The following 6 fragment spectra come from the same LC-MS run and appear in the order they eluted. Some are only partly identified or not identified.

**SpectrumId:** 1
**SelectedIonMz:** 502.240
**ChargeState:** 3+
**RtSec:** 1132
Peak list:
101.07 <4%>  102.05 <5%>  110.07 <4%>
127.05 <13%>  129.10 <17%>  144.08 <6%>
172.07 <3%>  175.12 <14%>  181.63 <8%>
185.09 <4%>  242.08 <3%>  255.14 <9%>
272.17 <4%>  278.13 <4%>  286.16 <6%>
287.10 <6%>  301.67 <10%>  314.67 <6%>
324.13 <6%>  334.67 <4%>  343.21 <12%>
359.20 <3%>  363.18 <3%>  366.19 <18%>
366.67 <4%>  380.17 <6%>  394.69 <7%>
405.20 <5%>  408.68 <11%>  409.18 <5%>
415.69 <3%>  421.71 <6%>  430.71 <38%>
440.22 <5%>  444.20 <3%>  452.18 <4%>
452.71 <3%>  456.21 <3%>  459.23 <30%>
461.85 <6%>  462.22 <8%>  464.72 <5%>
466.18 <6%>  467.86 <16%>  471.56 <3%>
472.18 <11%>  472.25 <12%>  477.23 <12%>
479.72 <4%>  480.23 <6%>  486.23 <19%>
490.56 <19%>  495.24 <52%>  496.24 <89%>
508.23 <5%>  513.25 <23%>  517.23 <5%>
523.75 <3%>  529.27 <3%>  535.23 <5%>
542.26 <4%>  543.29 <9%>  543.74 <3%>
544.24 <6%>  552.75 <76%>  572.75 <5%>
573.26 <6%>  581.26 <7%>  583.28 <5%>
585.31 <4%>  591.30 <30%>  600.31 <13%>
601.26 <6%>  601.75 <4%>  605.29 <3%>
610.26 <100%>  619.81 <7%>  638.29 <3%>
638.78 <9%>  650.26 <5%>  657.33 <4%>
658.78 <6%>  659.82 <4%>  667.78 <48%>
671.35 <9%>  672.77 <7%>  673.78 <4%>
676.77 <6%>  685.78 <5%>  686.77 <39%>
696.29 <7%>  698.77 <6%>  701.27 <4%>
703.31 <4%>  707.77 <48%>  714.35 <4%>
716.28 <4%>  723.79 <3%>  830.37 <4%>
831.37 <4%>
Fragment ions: 175.12 (y(1)+) | 272.17 (y(2)+) | 343.21 (y(3)+) | 472.25 (y(4)+) | 600.31 (y(5)+) | 671.35 (y(6)+) | 831.37 (y(7)+) | 464.72 (y(8)++) | 513.25 (y(9)++) | 591.30 (y(10)++) | 659.82 (y(11)++) | 324.13 (b(2)+) | 480.23 (b(3)+) | 517.23 (b(8)++) | 255.14 (y(2)-NH3+) | 583.28 (y(5)-NH3+) | 462.22 (b(3)-H2O+) | 408.68 (b(6)-H2O++) | 409.18 (b(6)-NH3++) | 444.20 (b(7)-H2O++) | 508.23 (b(8)-H2O++) | 572.75 (b(9)-H2O++) | 496.24 (prec-H2O+++) | 101.07 (imm Q) | 102.05 (imm E) | 110.07 (imm H) | 573.26 (b(9)-H2O++ isotope)
Best hit: E(+57.02)HRPPC(+57.02)AQEAPR
Conf.: low
Next best: EH(+57.02)RPPC(+57.02)AQEAPR (very low)
The site of the modification is ambiguous.
Measured neutral mass: 1503.698 Da

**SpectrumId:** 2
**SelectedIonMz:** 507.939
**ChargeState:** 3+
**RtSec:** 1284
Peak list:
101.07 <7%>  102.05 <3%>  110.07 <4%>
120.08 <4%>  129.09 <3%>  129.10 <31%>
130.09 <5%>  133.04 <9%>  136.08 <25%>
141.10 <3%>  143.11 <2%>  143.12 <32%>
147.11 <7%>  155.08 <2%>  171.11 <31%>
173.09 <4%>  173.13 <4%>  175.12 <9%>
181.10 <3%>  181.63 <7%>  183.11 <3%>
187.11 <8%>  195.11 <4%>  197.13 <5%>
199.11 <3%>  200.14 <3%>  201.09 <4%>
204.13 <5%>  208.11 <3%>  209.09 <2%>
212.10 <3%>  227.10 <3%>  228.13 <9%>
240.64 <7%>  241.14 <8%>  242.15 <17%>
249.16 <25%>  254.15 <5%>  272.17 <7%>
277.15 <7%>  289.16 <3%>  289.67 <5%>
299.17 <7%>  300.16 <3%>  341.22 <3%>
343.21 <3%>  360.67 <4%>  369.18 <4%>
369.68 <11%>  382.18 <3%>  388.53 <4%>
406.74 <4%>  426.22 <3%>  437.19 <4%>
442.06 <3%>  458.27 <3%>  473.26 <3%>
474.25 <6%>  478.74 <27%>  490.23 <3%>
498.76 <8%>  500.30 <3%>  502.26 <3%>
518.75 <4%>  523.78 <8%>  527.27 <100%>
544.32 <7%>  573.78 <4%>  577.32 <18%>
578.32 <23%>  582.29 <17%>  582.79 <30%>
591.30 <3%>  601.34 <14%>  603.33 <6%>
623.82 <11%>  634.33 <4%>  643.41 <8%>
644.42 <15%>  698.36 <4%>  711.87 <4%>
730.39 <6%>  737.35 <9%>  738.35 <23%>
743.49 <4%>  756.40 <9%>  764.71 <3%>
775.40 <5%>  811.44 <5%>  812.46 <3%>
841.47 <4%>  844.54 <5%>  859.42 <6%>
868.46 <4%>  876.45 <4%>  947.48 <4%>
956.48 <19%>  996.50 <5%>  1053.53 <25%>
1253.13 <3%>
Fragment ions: none made
Best hit: no peptide assigned
Measured neutral mass: 1520.795 Da

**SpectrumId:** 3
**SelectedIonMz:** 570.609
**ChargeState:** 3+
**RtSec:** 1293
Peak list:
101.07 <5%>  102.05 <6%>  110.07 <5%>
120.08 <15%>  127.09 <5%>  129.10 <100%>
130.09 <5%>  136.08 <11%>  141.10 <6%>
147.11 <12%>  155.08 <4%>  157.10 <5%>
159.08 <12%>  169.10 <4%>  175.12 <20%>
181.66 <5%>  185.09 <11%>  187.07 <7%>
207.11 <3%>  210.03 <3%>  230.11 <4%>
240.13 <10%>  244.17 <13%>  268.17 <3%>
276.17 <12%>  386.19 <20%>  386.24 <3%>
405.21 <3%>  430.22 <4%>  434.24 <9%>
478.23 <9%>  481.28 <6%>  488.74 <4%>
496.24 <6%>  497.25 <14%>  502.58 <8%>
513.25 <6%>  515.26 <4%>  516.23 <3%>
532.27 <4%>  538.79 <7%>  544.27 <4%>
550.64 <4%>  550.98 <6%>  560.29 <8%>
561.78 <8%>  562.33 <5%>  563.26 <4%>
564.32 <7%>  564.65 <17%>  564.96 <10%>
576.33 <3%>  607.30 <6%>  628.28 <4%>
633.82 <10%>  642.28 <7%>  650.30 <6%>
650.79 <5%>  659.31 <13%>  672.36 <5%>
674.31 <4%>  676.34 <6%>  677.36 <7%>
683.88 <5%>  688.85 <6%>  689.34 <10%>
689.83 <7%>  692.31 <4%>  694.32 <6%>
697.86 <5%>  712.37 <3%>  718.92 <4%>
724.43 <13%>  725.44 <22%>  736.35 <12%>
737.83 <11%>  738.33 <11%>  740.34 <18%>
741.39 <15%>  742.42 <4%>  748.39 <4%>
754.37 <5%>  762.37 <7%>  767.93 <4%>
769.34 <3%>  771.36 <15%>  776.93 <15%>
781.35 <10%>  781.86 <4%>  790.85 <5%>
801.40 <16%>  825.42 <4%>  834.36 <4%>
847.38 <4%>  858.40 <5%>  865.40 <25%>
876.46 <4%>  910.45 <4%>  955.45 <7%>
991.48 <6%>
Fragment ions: 175.12 (y(1)+) | 276.17 (y(2)+) | 434.24 (y(4)+) | 562.33 (y(5)+) | 677.36 (y(6)+) | 748.39 (y(7)+) | 876.46 (y(8)+) | 991.48 (y(9)+) | 496.24 (y(9)++) | 560.29 (y(10)++) | 633.82 (y(11)++) | 697.86 (y(12)++) | 762.37 (y(13)++) | 187.07 (b(2)+) | 834.36 (b(7)+) | 674.31 (b(12)++) | 430.22 (y(8)-NH3++) | 688.85 (y(12)-H2O++) | 689.34 (y(12)-NH3++) | 159.08 (a(2)+) | 101.07 (imm Q) | 102.05 (imm E) | 120.08 (imm F)
Best hit: N(+0.98)AEQFKDQADKASTR
Conf.: very high
Monoisotopic mass: 1708.8016 Da
Cleavages seen: 13 of 14
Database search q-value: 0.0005
Measured neutral mass: 1708.805 Da

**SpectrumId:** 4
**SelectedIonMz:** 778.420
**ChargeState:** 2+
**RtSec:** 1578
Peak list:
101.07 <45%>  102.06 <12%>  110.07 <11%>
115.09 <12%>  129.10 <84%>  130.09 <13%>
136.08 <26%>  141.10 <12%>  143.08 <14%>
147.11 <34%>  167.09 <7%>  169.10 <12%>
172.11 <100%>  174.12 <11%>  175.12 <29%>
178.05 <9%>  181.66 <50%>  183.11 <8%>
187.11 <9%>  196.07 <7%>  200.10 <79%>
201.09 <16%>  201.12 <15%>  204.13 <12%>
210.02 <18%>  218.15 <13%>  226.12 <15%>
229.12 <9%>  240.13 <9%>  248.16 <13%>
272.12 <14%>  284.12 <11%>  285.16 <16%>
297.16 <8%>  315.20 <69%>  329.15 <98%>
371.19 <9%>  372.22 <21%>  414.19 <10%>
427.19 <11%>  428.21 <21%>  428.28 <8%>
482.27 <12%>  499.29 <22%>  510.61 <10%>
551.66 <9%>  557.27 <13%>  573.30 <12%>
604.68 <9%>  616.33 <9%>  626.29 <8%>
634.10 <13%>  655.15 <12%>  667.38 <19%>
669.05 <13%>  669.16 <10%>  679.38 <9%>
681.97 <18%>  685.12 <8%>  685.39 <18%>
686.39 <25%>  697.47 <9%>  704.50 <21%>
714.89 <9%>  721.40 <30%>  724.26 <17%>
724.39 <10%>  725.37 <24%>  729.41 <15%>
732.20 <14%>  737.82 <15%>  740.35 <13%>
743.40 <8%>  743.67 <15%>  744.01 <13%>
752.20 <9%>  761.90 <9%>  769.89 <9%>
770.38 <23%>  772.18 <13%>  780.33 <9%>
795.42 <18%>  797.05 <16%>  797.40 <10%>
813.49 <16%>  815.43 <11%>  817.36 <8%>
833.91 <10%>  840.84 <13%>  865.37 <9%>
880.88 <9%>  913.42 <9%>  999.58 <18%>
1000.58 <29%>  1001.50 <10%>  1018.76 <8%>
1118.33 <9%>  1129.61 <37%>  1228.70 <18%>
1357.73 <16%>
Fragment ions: 147.11 (y(1)+) | 218.15 (y(2)+) | 315.20 (y(3)+) | 685.39 (y(6)+) | 813.49 (y(7)+) | 999.58 (y(9)+) | 200.10 (b(2)+) | 329.15 (b(3)+) | 428.21 (b(4)+) | 129.10 (y(1)-H2O+) | 130.09 (y(1)-NH3+) | 201.12 (y(2)-NH3+) | 667.38 (y(6)-H2O+) | 101.07 (a(1)+) | 172.11 (a(2)+) | 371.19 (EQL internal) | 499.29 (KEQL internal) | 102.06 (imm E)
Best hit: (+57.02)-AAEVESVKEQLPAK
Conf.: moderate
Measured neutral mass: 1554.825 Da

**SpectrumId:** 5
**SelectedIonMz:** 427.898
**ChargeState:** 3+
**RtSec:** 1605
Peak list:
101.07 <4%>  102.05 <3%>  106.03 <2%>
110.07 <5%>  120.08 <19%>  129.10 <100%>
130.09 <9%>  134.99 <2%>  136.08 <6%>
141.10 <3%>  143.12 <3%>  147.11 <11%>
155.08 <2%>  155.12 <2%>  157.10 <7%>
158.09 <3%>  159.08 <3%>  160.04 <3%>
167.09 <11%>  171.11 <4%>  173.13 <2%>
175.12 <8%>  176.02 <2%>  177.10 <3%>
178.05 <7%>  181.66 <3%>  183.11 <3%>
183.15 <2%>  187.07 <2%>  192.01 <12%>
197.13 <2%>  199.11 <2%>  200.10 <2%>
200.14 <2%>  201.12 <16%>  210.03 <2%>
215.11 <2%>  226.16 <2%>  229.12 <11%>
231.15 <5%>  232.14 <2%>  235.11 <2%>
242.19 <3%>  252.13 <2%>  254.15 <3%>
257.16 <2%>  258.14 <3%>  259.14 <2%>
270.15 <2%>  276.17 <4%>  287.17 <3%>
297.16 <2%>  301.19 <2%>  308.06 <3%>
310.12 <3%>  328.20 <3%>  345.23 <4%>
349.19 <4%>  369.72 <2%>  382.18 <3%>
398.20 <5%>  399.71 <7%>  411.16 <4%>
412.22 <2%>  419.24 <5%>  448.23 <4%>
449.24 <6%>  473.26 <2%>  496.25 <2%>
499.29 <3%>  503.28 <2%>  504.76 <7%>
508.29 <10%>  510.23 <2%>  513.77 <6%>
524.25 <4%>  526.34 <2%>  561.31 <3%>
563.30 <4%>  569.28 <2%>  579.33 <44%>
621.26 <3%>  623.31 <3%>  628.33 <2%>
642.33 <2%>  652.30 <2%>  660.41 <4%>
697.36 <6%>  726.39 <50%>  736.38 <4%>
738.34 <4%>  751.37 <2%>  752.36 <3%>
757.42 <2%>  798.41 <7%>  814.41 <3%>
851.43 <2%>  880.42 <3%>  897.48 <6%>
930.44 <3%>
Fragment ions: 147.11 (y(1)+) | 503.28 (y(4)+) | 697.36 (y(5)+) | 349.19 (y(5)++) | 798.41 (y(6)+) | 399.71 (y(6)++) | 897.48 (y(7)+) | 449.24 (y(7)++) | 513.77 (y(8)++) | 563.30 (y(9)++) | 157.10 (b(2)+) | 130.09 (y(1)-NH3+) | 257.16 (y(2)-H2O+) | 258.14 (y(2)-NH3+) | 504.76 (y(8)-H2O++) | 129.10 (a(2)+) | 411.16 (TH(+57.02)D internal) | 510.23 (VTH(+57.02)D internal) | 524.25 (EVTH(+57.02) internal) | 101.07 (imm Q) | 102.05 (imm E) | 110.07 (imm H)
Best hit: GVVEVTH(+57.02)DLQK
Conf.: high
Monoisotopic mass: 1280.6725 Da
Cleavages seen: 7 of 10
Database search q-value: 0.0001
Measured neutral mass: 1280.672 Da

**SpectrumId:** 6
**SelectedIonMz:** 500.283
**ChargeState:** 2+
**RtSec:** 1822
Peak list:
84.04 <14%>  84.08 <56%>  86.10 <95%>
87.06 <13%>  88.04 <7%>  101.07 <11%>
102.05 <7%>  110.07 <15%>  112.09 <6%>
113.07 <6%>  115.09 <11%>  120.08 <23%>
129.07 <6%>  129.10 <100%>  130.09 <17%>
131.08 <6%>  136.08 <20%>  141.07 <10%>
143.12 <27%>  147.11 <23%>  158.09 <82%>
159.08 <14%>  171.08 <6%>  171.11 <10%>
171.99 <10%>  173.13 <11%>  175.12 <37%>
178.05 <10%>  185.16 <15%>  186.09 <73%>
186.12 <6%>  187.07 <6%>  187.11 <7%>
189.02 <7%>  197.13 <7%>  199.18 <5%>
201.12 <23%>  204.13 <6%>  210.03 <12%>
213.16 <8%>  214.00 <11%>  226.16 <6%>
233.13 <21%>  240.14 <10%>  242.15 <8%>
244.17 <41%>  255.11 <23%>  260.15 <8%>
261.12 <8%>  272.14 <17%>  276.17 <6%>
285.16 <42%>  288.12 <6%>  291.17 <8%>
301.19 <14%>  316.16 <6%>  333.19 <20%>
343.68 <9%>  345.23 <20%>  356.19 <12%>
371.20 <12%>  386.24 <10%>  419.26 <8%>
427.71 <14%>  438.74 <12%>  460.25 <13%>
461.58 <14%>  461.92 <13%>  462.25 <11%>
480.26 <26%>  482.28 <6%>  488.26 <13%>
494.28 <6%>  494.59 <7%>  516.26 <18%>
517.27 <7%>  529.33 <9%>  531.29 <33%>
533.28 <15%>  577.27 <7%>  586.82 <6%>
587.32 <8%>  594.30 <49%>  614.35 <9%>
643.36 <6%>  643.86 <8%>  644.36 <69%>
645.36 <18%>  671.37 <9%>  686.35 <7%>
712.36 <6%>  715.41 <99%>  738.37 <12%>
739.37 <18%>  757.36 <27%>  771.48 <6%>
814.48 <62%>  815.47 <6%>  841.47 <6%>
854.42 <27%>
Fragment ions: 175.12 (y(1)+) | 345.23 (y(3)+) | 460.25 (y(4)+) | 531.29 (y(5)+) | 715.41 (y(7)+) | 814.48 (y(8)+) | 186.09 (b(2)+) | 285.16 (b(3)+) | 356.19 (b(4)+) | 87.06 (a(1)+) | 158.09 (a(2)+) | 242.15 (AVA internal) | 86.10 (imm L/I) | 88.04 (imm D) | 112.09 (imm R-NH3)
Best hit: (+57.02)-GAVAIADAVR
Conf.: moderate
Measured neutral mass: 998.551 Da

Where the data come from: The sample derives from Mus musculus. Enzyme: trypsin. These are HCD spectra acquired on Orbitrap Eclipse.